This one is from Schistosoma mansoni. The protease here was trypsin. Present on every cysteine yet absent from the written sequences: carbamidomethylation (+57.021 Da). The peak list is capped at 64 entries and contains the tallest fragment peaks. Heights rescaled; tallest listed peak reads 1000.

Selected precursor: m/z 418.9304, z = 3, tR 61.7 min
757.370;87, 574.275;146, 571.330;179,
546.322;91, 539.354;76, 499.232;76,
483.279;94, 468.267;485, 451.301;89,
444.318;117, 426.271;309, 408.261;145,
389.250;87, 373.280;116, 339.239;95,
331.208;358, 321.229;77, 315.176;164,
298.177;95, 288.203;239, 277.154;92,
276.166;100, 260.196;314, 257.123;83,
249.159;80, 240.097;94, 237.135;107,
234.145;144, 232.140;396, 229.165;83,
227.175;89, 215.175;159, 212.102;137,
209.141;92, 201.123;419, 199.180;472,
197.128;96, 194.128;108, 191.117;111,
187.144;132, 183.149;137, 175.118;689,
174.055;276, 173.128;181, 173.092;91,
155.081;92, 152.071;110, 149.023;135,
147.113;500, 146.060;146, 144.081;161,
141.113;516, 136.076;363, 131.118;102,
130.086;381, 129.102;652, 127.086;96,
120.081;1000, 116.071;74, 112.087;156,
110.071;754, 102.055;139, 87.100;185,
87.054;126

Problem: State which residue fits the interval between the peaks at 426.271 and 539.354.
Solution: The gap amounts to 113.083; the matching residue is leucine or isoleucine (L/I) at residue mass 113.084.

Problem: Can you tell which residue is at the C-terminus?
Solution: Lysine [K].

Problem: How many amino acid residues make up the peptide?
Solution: 12 residues.

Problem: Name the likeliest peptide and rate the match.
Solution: KPISLGNTAILK (0.99)

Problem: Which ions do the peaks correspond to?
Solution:
* 87.054 = imm(N)
* 129.102 = y1-H2O
* 130.086 = y1-NH3
* 147.113 = y1
* 187.144 = y3^2
* 260.196 = y2
* 321.229 = b3-H2O
* 339.239 = b3
* 373.280 = y3
* 408.261 = b4-H2O
* 426.271 = b4
* 444.318 = y4
* 539.354 = b5
* 546.322 = b11-NH3^2

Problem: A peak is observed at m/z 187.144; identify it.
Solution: Assignment for m/z 187.144: y3^2, i.e. the last 3 residues (ILK), charge 2+.

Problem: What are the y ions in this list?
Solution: y1, y2, y3 and y4.

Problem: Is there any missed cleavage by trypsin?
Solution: Zero missed sites.

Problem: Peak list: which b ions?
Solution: b3, b4 and b5.